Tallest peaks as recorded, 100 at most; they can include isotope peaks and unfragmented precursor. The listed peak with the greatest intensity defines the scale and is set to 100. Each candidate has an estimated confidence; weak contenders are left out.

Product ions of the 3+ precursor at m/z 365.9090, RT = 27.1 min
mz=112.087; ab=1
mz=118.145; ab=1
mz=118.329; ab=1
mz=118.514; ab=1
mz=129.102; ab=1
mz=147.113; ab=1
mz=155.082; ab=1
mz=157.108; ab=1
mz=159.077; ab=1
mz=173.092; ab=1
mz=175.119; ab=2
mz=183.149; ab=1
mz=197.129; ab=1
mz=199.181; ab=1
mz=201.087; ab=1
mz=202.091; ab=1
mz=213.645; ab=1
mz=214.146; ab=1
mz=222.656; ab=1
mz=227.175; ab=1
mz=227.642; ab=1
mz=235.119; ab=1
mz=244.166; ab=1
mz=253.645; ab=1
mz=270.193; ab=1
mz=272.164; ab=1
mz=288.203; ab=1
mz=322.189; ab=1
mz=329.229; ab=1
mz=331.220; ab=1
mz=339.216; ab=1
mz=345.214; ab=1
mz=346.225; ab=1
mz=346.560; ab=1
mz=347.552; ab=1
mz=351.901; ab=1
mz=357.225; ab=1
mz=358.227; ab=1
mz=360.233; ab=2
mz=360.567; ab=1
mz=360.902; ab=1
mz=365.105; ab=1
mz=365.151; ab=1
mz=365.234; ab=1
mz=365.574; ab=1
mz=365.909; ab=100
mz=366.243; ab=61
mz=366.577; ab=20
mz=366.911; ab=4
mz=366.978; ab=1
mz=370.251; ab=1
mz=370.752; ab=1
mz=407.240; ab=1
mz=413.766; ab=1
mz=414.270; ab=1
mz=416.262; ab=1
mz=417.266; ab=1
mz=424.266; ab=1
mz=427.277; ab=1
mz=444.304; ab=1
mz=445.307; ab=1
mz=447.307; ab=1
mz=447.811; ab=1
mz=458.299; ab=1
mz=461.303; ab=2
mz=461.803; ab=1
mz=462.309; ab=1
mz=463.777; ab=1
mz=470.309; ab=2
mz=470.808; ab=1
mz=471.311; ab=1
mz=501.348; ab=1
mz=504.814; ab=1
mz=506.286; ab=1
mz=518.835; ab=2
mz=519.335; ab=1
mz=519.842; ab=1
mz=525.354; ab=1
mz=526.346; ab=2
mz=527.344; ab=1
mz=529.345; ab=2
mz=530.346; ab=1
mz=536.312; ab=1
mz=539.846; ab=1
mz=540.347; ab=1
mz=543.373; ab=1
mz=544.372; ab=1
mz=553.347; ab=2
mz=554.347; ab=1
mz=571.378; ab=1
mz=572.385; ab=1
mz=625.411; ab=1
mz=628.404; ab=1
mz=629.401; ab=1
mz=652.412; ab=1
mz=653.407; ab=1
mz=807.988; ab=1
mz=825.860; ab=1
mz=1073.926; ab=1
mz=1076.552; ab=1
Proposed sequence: RLSPVVIRR
Match probability: 99%
Close rivals: none
Elemental formula: C48H90N18O11 | Calculated monoisotopic mass: 1094.7036 Da | Precursor error: +1.4 ppm | Bonds covered: 8 of 8 | Protein match: CMT1A duplicated region transcript 15 protein (CDRT15, Q96T59) | Position in protein: 36-44
Fragment assignments:
- 175.119: y1
- 331.220: y2
- 444.304: y3
- 222.656: y3^2
- 543.373: y4
- 370.251: y6^2
- 413.766: y7^2
- 470.309: y8^2
- 270.193: b2
- 357.225: b3
- 227.642: b4^2
- 553.347: b5
- 652.412: b6
- 461.303: b8^2
- 157.108: y1-H2O
- 427.277: y3-NH3
- 526.346: y4-NH3
- 625.411: y5-NH3
- 339.216: b3-H2O
- 329.229: a3
- 525.354: a5
- 360.233: p-NH3^3
- 365.909: p^3
- 197.129: internal-PV
- 112.087: imm. R-NH3
- 358.227: b3 13C
- 360.567: p-NH3^3 13C
- 360.902: p-NH3^3 13C2
- 366.243: p^3 13C
- 366.577: p^3 13C2
- 366.911: p^3 13C3
- 414.270: y7^2 13C
- 445.307: y3 13C
- 461.803: b8^2 13C
- 462.309: b8^2 13C2
- 470.808: y8^2 13C
- 471.311: y8^2 13C2
- 544.372: y4 13C
- 554.347: b5 13C

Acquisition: The specimen is from Homo sapiens. The digest was prepared with trypsin. Ion dissociation was performed by HCD.